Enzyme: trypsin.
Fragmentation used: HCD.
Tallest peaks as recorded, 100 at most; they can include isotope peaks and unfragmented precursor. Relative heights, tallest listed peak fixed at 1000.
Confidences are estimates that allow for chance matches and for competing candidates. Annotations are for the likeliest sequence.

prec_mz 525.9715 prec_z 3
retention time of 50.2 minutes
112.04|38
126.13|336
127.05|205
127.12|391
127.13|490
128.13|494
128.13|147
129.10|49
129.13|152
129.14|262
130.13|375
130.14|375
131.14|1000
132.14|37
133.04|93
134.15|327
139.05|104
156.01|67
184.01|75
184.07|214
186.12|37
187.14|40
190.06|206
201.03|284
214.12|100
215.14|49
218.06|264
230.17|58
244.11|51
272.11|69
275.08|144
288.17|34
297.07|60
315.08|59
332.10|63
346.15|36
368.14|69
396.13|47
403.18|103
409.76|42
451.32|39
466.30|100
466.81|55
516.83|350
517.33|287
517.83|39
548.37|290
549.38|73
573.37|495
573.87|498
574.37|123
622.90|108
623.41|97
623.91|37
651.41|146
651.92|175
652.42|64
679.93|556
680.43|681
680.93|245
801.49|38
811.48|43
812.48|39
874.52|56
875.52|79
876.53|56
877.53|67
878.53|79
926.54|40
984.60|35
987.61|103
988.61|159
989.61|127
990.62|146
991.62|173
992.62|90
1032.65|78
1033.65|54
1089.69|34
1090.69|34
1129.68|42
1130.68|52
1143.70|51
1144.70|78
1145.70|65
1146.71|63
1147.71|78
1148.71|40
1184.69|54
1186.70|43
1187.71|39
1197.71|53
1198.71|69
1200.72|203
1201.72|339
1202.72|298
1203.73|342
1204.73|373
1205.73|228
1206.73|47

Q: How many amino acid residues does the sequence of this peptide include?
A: 12 residues.

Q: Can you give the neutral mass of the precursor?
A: M = (m/z − 1.00728) × 3 = 1574.893 Da.

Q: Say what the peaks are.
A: {"451.32": "y1 +K(+304.21)", "548.37": "y2 +P", "409.76": "y4++ +NR", "466.30": "y5++ +L", "1032.65": "y6 +T", "516.83": "y6++", "573.37": "y7++ +I", "622.90": "y8++ +V", "651.41": "y9++ +G", "679.93": "y10++ +G", "218.06": "b2 +GC(+57.02)", "275.08": "b3 +G", "332.10": "b4 +G", "801.49": "y4-NH3", "190.06": "a2", "214.12": "int GGV", "133.04": "imm. C(cam)", "126.13": "reporter ion", "127.12": "reporter ion", "127.13": "reporter ion", "128.13": "reporter ion", "128.13": "reporter ion", "129.13": "reporter ion", "129.14": "reporter ion", "130.13": "reporter ion", "130.14": "reporter ion", "131.14": "reporter ion", "132.14": "reporter ion", "134.15": "reporter ion", "466.81": "y5++ isotope", "517.33": "y6++ isotope", "517.83": "y6++ 2nd isotope", "549.38": "y2 isotope", "573.87": "y7++ isotope", "574.37": "y7++ 2nd isotope", "623.41": "y8++ isotope", "623.91": "y8++ 2nd isotope", "651.92": "y9++ isotope", "652.42": "y9++ 2nd isotope", "680.43": "y10++ isotope", "680.93": "y10++ 2nd isotope", "1033.65": "y6 isotope"}

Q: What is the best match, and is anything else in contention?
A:
1. GC(+57.02)GGVITLNRPK(+304.21) (99%)

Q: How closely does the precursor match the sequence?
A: The calculated value is m/z 525.9702, and the resulting error is +2.5 ppm.

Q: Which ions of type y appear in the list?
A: y1, y2, y4, y5, y6, y7, y8, y9 and y10.

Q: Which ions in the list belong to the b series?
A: b2, b3 and b4.